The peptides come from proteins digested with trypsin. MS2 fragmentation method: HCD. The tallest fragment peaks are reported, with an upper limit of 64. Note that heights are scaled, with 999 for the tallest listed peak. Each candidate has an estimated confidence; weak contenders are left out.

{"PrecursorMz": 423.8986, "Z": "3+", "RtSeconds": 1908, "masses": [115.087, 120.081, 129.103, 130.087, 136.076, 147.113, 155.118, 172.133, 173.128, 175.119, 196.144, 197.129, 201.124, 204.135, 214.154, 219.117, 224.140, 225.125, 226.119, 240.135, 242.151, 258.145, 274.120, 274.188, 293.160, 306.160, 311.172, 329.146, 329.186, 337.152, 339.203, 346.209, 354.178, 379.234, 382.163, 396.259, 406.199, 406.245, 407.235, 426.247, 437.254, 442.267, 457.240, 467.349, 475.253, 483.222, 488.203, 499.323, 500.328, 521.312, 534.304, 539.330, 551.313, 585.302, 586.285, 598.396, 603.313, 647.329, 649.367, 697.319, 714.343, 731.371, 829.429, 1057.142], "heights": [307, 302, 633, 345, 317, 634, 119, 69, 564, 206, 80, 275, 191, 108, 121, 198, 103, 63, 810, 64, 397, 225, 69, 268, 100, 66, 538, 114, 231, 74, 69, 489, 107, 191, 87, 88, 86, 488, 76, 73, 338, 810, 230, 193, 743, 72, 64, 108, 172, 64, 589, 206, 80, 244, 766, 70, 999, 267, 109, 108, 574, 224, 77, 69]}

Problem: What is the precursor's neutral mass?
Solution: M = (m/z − 1.00728) × 3 = 1268.674 Da.

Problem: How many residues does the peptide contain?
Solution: Peptide length = 11 residues.

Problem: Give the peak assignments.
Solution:
y(1)+	147.113
y(3)+	346.209
y(4)+	475.253
y(5)+	603.313
y(6)+	731.371
b(2)+	242.151
b(3)+	329.186
b(4)+	442.267
y(1)-H2O+	129.103
y(1)-NH3+	130.087
y(2)-NH3+	258.145
y(4)-H2O+	457.240
y(5)-H2O+	585.302
y(5)-NH3+	586.285
y(6)-NH3+	714.343
y(7)-NH3++	406.199
b(2)-H2O+	224.140
b(2)-NH3+	225.125
b(3)-H2O+	311.172
b(5)-H2O+	521.312
b(6)-H2O+	649.367
a(2)+	214.154
internal LS-CO	173.128
internal LS	201.124
internal PQ	226.119
internal QEA	329.146
internal LPQ	339.203
internal PQQ	354.178
internal PQQE	483.222

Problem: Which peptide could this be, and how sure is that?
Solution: QLSLPQQEAQK
Confidence in the match: 99%

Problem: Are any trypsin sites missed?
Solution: Missed sites: 0.